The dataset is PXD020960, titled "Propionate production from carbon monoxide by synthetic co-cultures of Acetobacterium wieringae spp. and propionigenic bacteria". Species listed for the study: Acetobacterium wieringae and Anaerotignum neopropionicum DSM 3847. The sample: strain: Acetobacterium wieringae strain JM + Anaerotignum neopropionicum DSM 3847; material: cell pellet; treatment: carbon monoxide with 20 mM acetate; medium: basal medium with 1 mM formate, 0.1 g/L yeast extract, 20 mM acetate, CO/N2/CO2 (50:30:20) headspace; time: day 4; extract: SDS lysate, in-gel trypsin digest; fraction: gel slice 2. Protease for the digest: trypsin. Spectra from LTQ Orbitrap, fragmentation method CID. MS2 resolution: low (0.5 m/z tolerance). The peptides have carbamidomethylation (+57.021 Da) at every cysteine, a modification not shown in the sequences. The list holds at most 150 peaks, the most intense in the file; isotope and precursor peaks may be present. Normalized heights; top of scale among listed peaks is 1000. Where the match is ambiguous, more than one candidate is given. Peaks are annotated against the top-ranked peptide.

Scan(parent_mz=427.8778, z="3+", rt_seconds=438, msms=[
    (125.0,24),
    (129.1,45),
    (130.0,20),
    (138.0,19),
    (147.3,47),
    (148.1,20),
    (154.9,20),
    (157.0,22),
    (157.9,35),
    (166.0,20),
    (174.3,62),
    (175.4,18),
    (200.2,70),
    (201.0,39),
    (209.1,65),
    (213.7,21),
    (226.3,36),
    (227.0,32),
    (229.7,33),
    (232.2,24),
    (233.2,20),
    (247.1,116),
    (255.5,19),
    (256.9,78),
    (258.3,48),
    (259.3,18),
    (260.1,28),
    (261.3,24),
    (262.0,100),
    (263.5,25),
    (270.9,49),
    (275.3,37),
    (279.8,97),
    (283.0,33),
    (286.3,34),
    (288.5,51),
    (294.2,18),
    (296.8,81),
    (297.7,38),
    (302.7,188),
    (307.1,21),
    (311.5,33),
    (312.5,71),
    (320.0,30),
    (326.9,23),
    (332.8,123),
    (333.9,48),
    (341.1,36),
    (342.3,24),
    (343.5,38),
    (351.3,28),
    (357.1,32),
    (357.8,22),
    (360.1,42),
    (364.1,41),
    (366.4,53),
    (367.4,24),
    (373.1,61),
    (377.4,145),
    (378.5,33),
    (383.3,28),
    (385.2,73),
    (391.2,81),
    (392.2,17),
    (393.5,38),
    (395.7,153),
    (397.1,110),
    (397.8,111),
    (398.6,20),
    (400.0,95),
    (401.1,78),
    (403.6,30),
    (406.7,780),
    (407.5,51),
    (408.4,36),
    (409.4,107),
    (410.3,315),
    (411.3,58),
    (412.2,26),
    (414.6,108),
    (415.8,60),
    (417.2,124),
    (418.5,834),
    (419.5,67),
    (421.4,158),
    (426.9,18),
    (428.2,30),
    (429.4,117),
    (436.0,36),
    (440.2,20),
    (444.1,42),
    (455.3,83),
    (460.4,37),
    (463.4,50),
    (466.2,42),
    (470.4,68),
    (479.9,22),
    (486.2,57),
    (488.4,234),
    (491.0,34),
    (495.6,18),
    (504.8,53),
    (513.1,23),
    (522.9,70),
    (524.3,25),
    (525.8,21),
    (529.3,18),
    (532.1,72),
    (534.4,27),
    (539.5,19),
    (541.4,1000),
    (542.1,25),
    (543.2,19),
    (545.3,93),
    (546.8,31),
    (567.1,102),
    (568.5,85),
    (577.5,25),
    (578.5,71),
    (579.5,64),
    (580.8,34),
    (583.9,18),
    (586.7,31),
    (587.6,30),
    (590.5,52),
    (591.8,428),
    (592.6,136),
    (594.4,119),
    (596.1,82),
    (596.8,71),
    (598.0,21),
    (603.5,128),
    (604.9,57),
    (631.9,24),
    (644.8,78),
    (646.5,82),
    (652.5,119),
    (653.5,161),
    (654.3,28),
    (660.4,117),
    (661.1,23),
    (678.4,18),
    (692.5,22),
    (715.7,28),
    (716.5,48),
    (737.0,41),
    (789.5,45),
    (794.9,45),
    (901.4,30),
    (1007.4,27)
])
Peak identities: 455.3 (y(8)++); 541.4 (y(10)++ +GD); 591.8 (y(11)++ +T); 373.1 (b(4)); 397.1 (b(8)++); 545.3 (b(11)-H2O++)
Top hit: VTGDDAHPEGKR [0.95]
Modifications: none
Formula: C52H84N18O20
Calculated monoisotopic mass: 1280.6109 Da
Error: +0.5 ppm
Intensity explained: 16%
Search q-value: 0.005
Taxon: Acetobacterium wieringae
Measured neutral mass: 1280.612 Da
Order not shown by the fragments: G3-D4, D5-P8, E9-R12